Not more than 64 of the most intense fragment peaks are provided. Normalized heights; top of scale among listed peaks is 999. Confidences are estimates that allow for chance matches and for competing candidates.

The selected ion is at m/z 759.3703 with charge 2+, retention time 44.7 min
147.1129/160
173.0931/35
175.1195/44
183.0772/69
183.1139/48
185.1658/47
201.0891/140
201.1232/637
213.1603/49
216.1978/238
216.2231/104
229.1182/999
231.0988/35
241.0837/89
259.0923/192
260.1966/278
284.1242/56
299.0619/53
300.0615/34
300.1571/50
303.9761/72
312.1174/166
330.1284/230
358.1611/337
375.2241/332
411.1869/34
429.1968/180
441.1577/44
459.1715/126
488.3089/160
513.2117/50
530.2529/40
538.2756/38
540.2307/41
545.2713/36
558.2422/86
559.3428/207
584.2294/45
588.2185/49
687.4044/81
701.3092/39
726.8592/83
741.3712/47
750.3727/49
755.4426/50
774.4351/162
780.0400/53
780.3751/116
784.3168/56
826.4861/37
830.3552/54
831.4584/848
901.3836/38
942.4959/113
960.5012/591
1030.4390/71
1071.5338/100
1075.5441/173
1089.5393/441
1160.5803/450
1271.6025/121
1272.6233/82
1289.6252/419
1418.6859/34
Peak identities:
- 147.1129: y(1) +K
- 260.1966: y(2) +L
- 375.2241: y(3) +D
- 488.3089: y(4) +L
- 559.3428: y(5) +A
- 687.4044: y(6) +Q
- 774.4351: y(7) +S
- 831.4584: y(8) +G
- 960.5012: y(9) +E
- 1089.5393: y(10) +E
- 545.2713: y(10)^2+
- 1160.5803: y(11) +A
- 1289.6252: y(12) +E
- 229.1182: b(2) +VE
- 358.1611: b(3) +E
- 429.1968: b(4) +A
- 558.2422: b(5) +E
- 1030.4390: b(10)
- 942.4959: y(9)-H2O
- 1071.5338: y(10)-H2O
- 1271.6025: y(12)-H2O
- 411.1869: b(4)-H2O
- 540.2307: b(5)-H2O
- 201.1232: a(2)
- 750.3727: p-H2O^2+
- 173.0931: int EA-CO
- 183.0772: int EA-H2O
- 201.0891: int EA
- 231.0988: int EE-CO
- 241.0837: int EE-H2O
- 259.0923: int EE
- 300.1571: int ALD
- 312.1174: int EEA-H2O
- 330.1284: int EEA
- 459.1715: int EEAE
Peptide: VEEAEEGSQALDLK - 99%
Formula: C63H104N16O27 | Mass error: +0.2 ppm | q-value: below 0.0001 | Protein match: A-kinase anchoring protein 12 (AKAP12, A0A3Q1MSB2) | Position in protein: 1041-1054 | Precursor neutral mass: 1516.726 Da | Order taken from the database: V1-E2

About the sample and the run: The specimen is from Bos taurus. Conditions of this sample: material: testes parenchyma. Digestion was done with trypsin. The fragmentation method was HCD, and the measurements were made on Q Exactive.